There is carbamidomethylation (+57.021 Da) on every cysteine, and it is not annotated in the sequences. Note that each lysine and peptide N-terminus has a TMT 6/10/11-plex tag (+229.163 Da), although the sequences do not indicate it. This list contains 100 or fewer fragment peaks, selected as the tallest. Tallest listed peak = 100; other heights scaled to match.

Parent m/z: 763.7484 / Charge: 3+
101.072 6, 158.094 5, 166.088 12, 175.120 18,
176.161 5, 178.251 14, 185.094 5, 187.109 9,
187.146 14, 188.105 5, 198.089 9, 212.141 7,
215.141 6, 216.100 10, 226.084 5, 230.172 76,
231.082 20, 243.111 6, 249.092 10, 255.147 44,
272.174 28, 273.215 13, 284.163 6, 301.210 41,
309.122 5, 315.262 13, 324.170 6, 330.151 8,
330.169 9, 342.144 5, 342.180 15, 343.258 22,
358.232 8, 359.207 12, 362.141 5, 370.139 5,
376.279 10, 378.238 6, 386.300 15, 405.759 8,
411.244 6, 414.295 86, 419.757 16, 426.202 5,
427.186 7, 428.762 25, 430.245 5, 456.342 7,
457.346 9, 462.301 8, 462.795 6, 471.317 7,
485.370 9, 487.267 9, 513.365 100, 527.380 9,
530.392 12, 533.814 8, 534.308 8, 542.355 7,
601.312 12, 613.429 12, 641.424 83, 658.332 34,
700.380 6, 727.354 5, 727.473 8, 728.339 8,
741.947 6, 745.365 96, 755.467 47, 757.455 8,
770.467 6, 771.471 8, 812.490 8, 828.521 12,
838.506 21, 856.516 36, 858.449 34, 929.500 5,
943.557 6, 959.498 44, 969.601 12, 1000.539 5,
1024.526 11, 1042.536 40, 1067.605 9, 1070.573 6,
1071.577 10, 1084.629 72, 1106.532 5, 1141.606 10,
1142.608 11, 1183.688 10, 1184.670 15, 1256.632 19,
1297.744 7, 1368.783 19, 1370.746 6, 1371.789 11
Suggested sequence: AIVQNTLDVM[+15.9949]TISGNGASPR
Certainty: 99%
Modified residues: oxidation on M10 | Chemical formula: C93[13C]4H166N27[15N]O33S | Calculated monoisotopic mass: 2288.1997 Da | Bonds covered: 19 of 19 | Protein: Trk system potassium uptake protein TrkA (Dhaf_2907, B8FYK7) | Residues: 37-56 | Order not fixed by the main ion series: none
Marked peaks: imm(Q) at 101.072, y1-NH3 at 158.094, y1 at 175.120, internal SP at 185.094, internal TL-CO at 187.146, internal NT-CO at 188.105, internal NT-H2O at 198.089, internal TL at 215.141, internal NT at 216.100, intact tag at 230.172, internal M[+15.9949]T-H2O at 231.082, internal QN at 243.111, internal M[+15.9949]T at 249.092, y2-NH3 at 255.147, y2 at 272.174, a1 at 273.215, b1 at 301.210, internal TLD at 330.169, y3-NH3 at 342.180, y3 at 359.207, internal DVM[+15.9949] at 362.141, a2 at 386.300, b2 at 414.295, y4 at 430.245, a3 at 485.370, y5 at 487.267, b3 at 513.365, y6 at 601.312, a4 at 613.429, b4 at 641.424, y7 at 658.332, y8-H2O at 727.354, a5 at 727.473, y8-NH3 at 728.339, y8 at 745.365, b5 at 755.467, a6 at 828.521, b6-H2O at 838.506, b6 at 856.516, y9 at 858.449, y10 at 959.498, b7 at 969.601, y11-CH4SO at 1042.536, b8-NH3 at 1067.605, b8 at 1084.629, y11 at 1106.532, y12-CH4SO at 1141.606, y12-CH4SO iso1 at 1142.608, b9 at 1183.688, y13-CH4SO at 1256.632

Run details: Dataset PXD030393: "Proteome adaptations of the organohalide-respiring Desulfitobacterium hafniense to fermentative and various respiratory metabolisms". Material from Desulfitobacterium hafniense DCB-2 was analysed. Sample conditions: strain: DCB-2; material: cells; extract: OFF-Gel peptide fraction; fraction: 07. Proteins were cut into peptides with trypsin. Setup: Orbitrap Fusion Lumos, HCD.